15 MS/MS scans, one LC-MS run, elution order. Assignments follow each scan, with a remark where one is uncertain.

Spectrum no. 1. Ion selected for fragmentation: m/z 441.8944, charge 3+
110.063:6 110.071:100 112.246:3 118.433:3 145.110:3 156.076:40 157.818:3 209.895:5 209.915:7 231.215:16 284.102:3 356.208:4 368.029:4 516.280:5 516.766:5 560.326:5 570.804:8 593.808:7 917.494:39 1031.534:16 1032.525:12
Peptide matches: unknown

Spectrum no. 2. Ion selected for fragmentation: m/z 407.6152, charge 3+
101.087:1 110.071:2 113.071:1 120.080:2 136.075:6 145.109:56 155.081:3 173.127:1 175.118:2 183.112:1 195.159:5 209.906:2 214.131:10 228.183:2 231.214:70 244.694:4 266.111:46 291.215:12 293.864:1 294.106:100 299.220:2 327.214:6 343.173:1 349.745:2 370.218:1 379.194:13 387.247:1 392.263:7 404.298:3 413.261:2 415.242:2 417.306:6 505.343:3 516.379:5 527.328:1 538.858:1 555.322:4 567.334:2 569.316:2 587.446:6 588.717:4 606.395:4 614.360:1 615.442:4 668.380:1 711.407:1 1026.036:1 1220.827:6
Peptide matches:
1. [+144.1021]-K[+144.1021]VVTTLK[+144.1021]	0.90
Ions assigned: intact tag 145.11; y1 291.22; b1 417.31; a3 587.45; precursor 1220.83; b2 516.38; b3 615.44; y4 606.40; y3 505.34; y2 404.30; b3-H2O 2+ 299.22; b4-H2O 2+ 349.75

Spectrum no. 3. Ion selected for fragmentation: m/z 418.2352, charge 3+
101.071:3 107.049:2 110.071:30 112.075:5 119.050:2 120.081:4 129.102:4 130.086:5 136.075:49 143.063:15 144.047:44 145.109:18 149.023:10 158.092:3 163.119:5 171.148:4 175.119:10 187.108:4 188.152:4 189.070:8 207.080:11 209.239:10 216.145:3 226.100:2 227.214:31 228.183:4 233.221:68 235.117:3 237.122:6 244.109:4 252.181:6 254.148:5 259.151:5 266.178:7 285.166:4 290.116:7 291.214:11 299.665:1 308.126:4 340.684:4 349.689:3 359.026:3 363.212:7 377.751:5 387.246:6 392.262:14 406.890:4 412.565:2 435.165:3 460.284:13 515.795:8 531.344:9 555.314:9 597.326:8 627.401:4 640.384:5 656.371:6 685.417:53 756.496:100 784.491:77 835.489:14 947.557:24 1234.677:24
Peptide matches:
1. [+144.1021]-AFPHTYTK[+144.1021]	0.80
Ions assigned: imm(Y) 136.08; imm(H) 110.07; intact tag 145.11; y2 392.26; y1 291.21; b4 597.33; b2 363.21; y4 656.37; b5-H2O 2+ 340.68; imm(F) 120.08; a1 188.15; b5 2+ 349.69; b1 216.15; precursor-NH3 3+ 412.57

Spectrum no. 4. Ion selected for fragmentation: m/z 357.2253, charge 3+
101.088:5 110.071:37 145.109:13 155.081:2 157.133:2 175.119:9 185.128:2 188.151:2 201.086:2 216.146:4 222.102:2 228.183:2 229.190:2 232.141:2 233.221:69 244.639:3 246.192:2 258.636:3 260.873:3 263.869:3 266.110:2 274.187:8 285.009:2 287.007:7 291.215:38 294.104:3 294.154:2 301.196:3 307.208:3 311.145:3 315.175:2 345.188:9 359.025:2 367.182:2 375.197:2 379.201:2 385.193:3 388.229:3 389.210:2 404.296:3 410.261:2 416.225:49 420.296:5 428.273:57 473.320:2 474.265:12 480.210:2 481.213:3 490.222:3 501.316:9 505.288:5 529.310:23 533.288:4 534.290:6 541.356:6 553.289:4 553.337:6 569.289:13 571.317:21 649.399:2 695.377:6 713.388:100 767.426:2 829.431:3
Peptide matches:
1. [+144.1021]-AEALLHK[+144.1021]	0.40
2. [+144.1021]-AEALIHK[+144.1021]	0.40
Ions assigned, assuming the first: y2 428.27; b3 416.23; y1 291.22; imm(H) 110.07; b4 529.31; intact tag 145.11; b2 345.19; a4 501.32; y1-NH3 274.19; y3 541.36; b1 216.15; a3 388.23; y2-H2O 410.26; a1 188.15

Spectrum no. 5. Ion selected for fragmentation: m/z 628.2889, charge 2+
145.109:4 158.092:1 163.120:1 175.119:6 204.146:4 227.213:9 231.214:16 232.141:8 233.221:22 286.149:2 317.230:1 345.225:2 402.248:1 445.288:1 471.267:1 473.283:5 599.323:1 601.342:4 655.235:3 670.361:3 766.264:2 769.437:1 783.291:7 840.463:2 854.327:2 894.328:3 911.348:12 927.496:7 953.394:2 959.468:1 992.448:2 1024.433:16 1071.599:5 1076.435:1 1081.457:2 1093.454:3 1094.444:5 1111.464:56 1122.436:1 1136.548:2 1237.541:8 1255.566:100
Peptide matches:
1. [+42.0106]-GGYNEYGQLGR	0.35
Ions assigned: precursor 1255.57; b9 1024.43; b8 911.35; y2 232.14; b7 783.29; y1 175.12; y4 473.28; b8-NH3 894.33; b10 1081.46; y3 345.23; b7-NH3 766.26; y1-NH3 158.09

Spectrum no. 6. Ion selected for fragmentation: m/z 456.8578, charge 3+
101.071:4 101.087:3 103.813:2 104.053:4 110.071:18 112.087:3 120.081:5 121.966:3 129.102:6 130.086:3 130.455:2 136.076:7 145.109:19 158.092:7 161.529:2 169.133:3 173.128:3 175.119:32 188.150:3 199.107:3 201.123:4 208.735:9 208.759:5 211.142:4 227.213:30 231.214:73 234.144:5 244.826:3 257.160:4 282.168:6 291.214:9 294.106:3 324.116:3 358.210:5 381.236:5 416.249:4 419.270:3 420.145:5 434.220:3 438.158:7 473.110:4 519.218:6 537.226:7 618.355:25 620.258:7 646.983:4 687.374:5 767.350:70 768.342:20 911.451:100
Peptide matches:
1. [+144.1021]-HVMQQQC[+45.9877]C[+45.9877]R	0.55
Ions assigned: y1 175.12; intact tag 145.11; imm(H) 110.07; y1-NH3 158.09; b1 282.17; b2 381.24; y3 473.11; imm(M) 104.05; imm(Q) 101.07; imm(R-NH3) 112.09; y2 324.12

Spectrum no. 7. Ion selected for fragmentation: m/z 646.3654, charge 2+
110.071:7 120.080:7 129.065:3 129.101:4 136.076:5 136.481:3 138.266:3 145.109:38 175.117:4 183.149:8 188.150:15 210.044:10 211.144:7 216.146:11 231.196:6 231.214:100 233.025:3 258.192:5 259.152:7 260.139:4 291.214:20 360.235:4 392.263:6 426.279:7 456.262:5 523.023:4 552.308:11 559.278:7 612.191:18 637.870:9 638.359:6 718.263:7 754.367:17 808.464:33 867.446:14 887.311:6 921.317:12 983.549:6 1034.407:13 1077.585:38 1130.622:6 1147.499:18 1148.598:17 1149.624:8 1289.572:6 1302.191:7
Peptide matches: unknown

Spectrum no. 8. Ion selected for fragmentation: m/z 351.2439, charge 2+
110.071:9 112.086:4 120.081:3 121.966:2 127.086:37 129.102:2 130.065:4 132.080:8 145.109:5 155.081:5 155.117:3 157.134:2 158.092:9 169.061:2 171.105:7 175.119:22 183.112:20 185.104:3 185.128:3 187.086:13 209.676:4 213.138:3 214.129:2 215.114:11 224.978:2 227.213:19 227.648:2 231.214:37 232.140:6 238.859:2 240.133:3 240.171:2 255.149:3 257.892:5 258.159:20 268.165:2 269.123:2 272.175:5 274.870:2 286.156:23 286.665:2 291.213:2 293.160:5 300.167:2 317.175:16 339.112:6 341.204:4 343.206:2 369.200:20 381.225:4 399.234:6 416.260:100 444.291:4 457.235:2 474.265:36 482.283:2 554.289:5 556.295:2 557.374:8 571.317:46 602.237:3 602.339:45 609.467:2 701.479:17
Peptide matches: unidentified

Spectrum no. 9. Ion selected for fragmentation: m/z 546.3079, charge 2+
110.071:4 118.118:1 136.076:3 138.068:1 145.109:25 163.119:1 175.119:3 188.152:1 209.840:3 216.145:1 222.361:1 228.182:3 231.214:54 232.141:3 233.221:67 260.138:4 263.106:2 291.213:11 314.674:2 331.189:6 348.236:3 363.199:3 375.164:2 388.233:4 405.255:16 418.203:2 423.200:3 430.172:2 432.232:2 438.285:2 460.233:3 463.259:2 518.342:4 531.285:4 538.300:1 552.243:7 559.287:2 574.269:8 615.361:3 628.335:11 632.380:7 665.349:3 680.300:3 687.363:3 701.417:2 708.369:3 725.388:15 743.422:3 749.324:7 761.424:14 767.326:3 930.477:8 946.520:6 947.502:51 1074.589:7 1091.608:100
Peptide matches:
1. [+42.0106]-NFRNLNK[+144.1021]	0.55
Ions assigned: precursor 1091.61; intact tag 145.11; y2 405.26; y1 291.21; b4 574.27; y4 632.38; y2-NH3 388.23; y3 518.34; b5 687.36; b3 460.23; y4-NH3 615.36; a3 432.23
Likely interfering peptide: [+144.1021]-DYEQSM[+15.9949]PPLGEGR [z=3] - y1 175.12; y2 232.14; y4 418.20; b2 423.20; y5 531.29; b3 552.24; y6 628.34; b4 680.30; y7 725.39; b5 767.33

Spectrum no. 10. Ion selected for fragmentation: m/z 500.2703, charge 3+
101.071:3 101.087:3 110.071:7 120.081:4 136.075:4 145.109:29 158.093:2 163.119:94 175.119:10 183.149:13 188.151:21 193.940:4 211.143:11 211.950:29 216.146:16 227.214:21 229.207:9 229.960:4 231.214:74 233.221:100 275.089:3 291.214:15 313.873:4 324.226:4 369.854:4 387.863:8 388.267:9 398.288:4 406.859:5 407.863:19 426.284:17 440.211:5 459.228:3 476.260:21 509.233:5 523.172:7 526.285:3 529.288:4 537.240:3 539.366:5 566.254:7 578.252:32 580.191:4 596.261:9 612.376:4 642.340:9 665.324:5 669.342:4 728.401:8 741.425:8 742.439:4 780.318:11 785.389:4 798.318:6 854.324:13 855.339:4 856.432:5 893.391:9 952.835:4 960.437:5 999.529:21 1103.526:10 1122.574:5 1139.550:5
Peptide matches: unidentified

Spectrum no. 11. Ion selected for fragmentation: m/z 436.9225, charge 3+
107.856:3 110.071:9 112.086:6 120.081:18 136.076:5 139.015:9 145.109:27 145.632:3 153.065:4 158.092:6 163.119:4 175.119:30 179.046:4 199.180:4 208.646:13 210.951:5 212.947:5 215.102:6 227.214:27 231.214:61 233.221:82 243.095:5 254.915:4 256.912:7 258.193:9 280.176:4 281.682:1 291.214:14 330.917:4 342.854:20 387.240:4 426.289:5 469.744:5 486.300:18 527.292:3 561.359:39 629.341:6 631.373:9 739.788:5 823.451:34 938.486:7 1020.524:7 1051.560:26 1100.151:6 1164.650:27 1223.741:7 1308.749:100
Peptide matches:
1. [+144.1021]-LIDFDNK[+144.1021]R	0.80
Ions assigned: precursor 1308.75; y3 561.36; y5 823.45; y1 175.12; intact tag 145.11; y7 1051.56; imm(F) 120.08; b3 486.30; b1 258.19; y6 938.49; imm(R-NH3) 112.09; y1-NH3 158.09; y6 2+ 469.74

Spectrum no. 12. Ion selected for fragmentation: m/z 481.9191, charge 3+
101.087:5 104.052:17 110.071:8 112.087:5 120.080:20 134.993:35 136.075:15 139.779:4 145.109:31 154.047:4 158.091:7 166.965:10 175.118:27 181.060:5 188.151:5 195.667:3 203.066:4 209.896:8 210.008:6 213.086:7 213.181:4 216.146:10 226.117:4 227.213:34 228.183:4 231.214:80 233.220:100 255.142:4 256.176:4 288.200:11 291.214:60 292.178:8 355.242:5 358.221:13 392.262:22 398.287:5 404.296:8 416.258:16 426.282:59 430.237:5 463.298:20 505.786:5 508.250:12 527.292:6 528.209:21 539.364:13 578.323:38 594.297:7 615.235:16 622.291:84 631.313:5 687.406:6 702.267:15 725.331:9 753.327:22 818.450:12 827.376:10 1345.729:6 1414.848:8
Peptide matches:
1. [+144.1021]-FSENMLDATK[+144.1021]	0.99
Ions assigned: b4 622.29; y1 291.21; y4 578.32; intact tag 145.11; y2 392.26; b5 753.33; imm(F) 120.08; y3 463.30; imm(M) 104.05; b3 508.25; b1 292.18; a4 594.30

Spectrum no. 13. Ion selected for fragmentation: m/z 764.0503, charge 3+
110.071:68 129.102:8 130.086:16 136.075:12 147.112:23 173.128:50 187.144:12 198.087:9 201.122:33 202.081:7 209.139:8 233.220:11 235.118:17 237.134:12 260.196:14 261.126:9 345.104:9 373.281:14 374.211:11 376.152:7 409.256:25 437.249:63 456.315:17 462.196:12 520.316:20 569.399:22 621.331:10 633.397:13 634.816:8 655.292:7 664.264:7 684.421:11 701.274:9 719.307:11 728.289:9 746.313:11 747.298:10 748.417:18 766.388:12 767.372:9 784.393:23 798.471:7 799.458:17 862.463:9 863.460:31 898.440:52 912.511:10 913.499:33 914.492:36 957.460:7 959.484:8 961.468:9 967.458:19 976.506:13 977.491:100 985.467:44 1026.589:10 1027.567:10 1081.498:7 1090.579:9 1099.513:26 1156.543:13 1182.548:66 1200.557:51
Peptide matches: unidentified

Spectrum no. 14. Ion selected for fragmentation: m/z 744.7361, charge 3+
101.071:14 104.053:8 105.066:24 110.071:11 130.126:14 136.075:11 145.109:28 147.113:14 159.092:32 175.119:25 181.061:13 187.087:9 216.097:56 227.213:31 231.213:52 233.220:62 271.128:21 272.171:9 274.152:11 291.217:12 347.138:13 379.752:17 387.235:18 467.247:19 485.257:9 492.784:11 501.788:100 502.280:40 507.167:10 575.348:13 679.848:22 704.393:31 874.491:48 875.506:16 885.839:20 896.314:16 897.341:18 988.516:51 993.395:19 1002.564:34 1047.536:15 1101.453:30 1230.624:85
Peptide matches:
1. [+144.1021]-IK[+144.1021]VEEDPSGDGLESLISR	0.90
Ions assigned: b6 2+ 501.79; y12 1230.62; y8 874.49; b6 1002.56; y6 704.39; intact tag 145.11; y1 175.12; b10 2+ 679.85; b4 2+ 379.75; y5 575.35; b6-H2O 2+ 492.78

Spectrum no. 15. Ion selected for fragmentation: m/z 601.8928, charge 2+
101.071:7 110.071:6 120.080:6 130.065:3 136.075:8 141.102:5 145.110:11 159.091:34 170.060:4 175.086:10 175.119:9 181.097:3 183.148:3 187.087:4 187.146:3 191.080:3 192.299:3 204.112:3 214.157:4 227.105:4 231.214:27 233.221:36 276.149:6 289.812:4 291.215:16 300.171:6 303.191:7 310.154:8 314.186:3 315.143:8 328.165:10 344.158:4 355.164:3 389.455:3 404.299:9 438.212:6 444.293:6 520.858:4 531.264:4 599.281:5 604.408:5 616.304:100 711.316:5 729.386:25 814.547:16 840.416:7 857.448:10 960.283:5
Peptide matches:
1. [+144.1021]-MLPLSLLK[+144.1021]	0.75
Ions assigned: y6 814.55; y1 291.22; intact tag 145.11; y2 404.30; b1 276.15; y4 604.41

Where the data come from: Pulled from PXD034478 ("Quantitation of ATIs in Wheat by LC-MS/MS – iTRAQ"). The study covers Triticum aestivum and Triticum turgidum subsp. durum. Amylase/trypsin inhibitors (ATIs) were silenced in common wheat (Bobwhite, by RNAi) and durum wheat (Svevo, by CRISPR-Cas9 editing), and controls and silenced lines were compared by several LC-MS/MS quantitation approaches. In this iTRAQ dataset each durum or common wheat repetition combined the control cultivar (two channels) and one silenced line (two channels) in a 4-plex, fractionated into 12 high-pH fractions. Sample details: material: wholemeal flour (grain); extract: total extractable protein (50% 1-propanol, Tris-HCl, DTT), tryptic peptides; itraq mix: control cultivar (114, 116) and ATI-silenced line (115, 117). Proteins were proteolysed with trypsin. Spectra from Q Exactive HF.